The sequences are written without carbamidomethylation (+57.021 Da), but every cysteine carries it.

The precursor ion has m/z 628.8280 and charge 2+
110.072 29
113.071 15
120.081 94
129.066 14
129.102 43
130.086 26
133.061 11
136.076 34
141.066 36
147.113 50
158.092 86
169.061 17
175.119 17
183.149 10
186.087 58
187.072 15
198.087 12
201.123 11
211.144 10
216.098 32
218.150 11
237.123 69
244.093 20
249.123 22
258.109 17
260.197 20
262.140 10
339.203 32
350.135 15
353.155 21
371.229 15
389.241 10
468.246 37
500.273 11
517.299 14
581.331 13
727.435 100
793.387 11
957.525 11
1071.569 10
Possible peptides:
  NANTEPLQELK (confidence 0.99)
PTMs: none
Calculated monoisotopic mass: 1255.6408 Da
Precursor mass error: +0.5 ppm
Intensity explained: 51%
Cleavages seen: 7 of 10
Observed mass: 1255.641 Da
Fragment matches:
- 129.102: y1-H2O
- 130.086: y1-NH3
- 147.113: y1
- 158.092: a2
- 169.061: b2-NH3
- 186.087: b2
- 260.197: y2
- 339.203: internal PLQ
- 371.229: y3-H2O
- 389.241: y3
- 468.246: internal EPLQ
- 500.273: y4-NH3
- 517.299: y4
- 581.331: internal PLQEL
- 727.435: y6
- 957.525: y8
- 1071.569: y9

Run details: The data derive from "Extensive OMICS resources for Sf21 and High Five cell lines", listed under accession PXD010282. Organisms in this study: Spodoptera frugiperda and Trichoplusia ni. Experimental condition: strain: Sf21; material: cells; extract: tryptic peptides, high pH reversed-phase prefractionated; method: MaxQuant Andromeda peak list, HCD FTMS. Enzyme: trypsin. The peak lists were processed by MaxQuant, which moves fragments of known charge to their 1+ m/z.